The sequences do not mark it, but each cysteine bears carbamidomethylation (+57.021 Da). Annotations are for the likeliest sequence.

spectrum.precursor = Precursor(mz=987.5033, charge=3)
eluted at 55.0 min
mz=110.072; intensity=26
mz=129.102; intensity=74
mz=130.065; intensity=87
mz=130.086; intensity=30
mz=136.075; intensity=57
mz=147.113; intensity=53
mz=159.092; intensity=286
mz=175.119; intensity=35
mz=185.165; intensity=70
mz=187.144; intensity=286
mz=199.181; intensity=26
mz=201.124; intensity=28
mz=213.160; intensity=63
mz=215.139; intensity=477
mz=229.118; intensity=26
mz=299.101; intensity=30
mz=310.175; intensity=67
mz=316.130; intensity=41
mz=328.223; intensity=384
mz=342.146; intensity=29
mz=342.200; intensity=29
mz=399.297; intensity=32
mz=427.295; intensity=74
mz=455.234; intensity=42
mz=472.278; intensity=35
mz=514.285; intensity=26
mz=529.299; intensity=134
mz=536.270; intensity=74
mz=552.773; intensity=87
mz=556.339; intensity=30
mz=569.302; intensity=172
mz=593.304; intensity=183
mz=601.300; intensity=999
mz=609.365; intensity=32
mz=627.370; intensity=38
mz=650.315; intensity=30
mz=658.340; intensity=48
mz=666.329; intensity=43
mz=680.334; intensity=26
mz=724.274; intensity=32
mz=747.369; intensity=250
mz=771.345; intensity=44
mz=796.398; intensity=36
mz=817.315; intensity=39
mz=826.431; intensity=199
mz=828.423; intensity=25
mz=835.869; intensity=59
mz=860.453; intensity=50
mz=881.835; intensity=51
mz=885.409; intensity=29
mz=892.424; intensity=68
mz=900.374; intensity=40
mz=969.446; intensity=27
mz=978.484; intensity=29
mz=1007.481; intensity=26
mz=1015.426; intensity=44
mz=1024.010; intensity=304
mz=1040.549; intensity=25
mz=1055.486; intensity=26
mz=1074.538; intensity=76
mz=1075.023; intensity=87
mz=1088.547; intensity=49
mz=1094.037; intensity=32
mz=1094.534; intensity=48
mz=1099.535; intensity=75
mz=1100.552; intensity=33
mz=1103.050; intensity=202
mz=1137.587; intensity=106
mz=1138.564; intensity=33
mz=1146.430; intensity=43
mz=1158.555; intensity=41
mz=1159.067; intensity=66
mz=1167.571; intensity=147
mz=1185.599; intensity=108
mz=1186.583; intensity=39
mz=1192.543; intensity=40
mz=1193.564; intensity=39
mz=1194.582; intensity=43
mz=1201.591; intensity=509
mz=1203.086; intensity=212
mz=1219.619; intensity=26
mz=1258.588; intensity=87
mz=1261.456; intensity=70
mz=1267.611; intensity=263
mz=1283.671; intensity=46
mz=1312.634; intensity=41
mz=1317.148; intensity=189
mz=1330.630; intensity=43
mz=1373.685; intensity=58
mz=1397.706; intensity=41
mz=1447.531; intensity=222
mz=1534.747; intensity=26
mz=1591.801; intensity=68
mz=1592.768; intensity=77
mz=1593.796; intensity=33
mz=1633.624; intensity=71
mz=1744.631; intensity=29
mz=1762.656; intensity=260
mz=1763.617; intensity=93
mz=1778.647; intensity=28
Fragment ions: 147.113 y_1 +K, 472.278 y_4 +PVE, 529.299 y_5 +G, 658.340 y_6 +E, 826.431 y_8 +PA, 1099.535 y_10 +LC, 1283.671 y_12 +AL, 1397.706 y_13 +N, 1534.747 y_14 +H, 1591.801 y_15 +G, 796.398 y_15(2+), 1024.010 y_19(2+), 1074.538 y_20(2+) +T, 1103.050 y_21(2+) +G, 1167.571 y_22(2+) +E, 1203.086 y_23(2+) +A, 1267.611 y_24(2+) +E, 1317.148 y_25(2+) +V, 1373.685 y_26(2+) +L, 215.139 b_2 +TL, 328.223 b_3 +L, 427.295 b_4 +V, 556.339 b_5 +E, 627.370 b_6 +A, 129.102 y_1-H2O, 130.086 y_1-NH3, 969.446 y_9-NH3, 1094.037 y_21-H2O(2+), 1094.534 y_21-NH3(2+), 1158.555 y_22-H2O(2+), 1159.067 y_22-NH3(2+), 1194.582 y_23-NH3(2+), 1258.588 y_24-H2O(2+), 609.365 b_6-H2O, 187.144 a_2, 399.297 a_4, 185.165 internal-LV-CO, 201.124 internal-VE-CO, 213.160 internal-LV, 229.118 internal-VE, 342.200 internal-LVE, 110.072 imm. H
Best candidate: TLLVEAEGTPQMVGHNALLCPAEGPVEK [99%]
Modifications: only the fixed ones
Chemical formula: C128H210N34O42S2
Theoretical neutral mass: 2959.4783 Da
Explained intensity: 45%
Bond coverage: 18 of 27
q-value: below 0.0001
Neutral mass: 2959.488 Da
Order taken from the database: T1-L2, P10-V13, A17-L18, L19-C20, P21-A22, P25-E27
Likely also present: KPEDWDEDMDGEWEPPM[Oxidation]IPNPEYK (3+), giving 310.175 y_2, 536.270 y_4, 650.315 y_5, 747.369 y_6, 860.453 y_7, 900.374 b_7, 1201.591 y_10, 1330.630 y_11, 1447.531 b_12, 1633.624 b_13, 1762.656 b_14

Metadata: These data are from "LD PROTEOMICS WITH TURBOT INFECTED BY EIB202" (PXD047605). The analysed material came from Scophthalmus maximus. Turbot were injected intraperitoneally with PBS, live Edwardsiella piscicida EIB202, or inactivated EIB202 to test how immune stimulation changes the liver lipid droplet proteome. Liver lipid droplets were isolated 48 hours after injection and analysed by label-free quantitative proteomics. Conditions of this sample: material: liver lipid droplets; time: 48 hours post-injection; treatment: PBS injection (control). The proteins underwent trypsin digestion. Fragmentation by HCD; spectra measured on Q Exactive HF.